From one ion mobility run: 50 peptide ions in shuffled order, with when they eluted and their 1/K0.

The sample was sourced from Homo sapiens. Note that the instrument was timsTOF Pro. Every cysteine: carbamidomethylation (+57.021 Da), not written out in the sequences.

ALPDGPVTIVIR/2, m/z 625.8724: 67.7 min, 1/K0 0.937
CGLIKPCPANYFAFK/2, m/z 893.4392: 63.9 min, 1/K0 1.118
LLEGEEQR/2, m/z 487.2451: 22.1 min, 1/K0 0.822
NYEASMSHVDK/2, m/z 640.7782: 22.2 min, 1/K0 0.924
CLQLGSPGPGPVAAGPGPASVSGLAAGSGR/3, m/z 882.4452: 68.7 min, 1/K0 1.014
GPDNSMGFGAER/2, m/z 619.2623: 33.6 min, 1/K0 0.887
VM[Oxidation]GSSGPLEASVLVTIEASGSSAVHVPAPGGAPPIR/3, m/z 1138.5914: 89.9 min, 1/K0 1.260
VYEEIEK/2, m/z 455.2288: 24.2 min, 1/K0 0.810
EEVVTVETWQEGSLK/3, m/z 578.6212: 60.4 min, 1/K0 0.904
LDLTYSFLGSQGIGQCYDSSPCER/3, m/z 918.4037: 82.7 min, 1/K0 0.981
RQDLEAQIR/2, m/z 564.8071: 24.5 min, 1/K0 0.891
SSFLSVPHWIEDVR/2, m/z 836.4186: 77.8 min, 1/K0 1.119
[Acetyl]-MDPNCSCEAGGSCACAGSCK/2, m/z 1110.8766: 36.5 min, 1/K0 1.174
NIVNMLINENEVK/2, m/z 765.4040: 72.2 min, 1/K0 1.030
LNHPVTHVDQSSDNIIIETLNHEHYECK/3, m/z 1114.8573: 55.2 min, 1/K0 1.244
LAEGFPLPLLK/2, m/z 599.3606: 85.3 min, 1/K0 0.888
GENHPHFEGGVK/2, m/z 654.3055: 15.4 min, 1/K0 0.945
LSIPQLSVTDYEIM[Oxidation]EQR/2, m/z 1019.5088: 78.2 min, 1/K0 1.172
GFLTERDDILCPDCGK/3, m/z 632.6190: 58.0 min, 1/K0 0.810
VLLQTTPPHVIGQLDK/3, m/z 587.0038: 58.0 min, 1/K0 0.820
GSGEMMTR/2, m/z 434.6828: 13.0 min, 1/K0 0.775
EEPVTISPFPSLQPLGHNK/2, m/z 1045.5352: 83.6 min, 1/K0 1.264
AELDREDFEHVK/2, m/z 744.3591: 32.3 min, 1/K0 0.998
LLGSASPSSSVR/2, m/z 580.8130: 31.5 min, 1/K0 0.888
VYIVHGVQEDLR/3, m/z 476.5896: 43.2 min, 1/K0 0.792
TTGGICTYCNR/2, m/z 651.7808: 25.8 min, 1/K0 0.915
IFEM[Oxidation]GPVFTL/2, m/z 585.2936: 90.5 min, 1/K0 0.876
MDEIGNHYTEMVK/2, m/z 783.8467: 42.1 min, 1/K0 1.048
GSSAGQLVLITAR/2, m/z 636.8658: 53.3 min, 1/K0 0.940
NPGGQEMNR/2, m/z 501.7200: 9.0 min, 1/K0 0.810
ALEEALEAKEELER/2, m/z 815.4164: 48.5 min, 1/K0 1.107
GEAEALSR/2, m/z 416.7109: 16.0 min, 1/K0 0.766
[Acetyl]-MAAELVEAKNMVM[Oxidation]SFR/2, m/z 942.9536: 55.4 min, 1/K0 1.120
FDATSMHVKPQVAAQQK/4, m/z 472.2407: 35.2 min, 1/K0 0.855
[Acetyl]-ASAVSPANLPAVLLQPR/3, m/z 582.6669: 97.6 min, 1/K0 0.892
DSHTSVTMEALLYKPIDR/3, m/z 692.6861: 62.9 min, 1/K0 0.970
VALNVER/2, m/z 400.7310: 28.3 min, 1/K0 0.764
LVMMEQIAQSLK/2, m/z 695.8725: 74.1 min, 1/K0 1.027
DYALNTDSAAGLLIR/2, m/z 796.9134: 75.3 min, 1/K0 1.049
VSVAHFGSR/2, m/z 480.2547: 23.5 min, 1/K0 0.840
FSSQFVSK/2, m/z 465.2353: 31.7 min, 1/K0 0.797
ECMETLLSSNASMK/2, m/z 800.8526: 55.1 min, 1/K0 1.033
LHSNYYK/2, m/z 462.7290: 6.7 min, 1/K0 0.816
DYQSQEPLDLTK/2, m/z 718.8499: 49.0 min, 1/K0 0.983
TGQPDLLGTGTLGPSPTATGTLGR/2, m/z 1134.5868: 68.7 min, 1/K0 1.249
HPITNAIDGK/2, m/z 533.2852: 21.0 min, 1/K0 0.877
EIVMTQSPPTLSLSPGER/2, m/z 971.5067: 66.9 min, 1/K0 1.144
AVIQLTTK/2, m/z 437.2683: 35.8 min, 1/K0 0.784
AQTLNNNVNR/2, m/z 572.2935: 16.4 min, 1/K0 0.870
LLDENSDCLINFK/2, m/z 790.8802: 67.9 min, 1/K0 1.045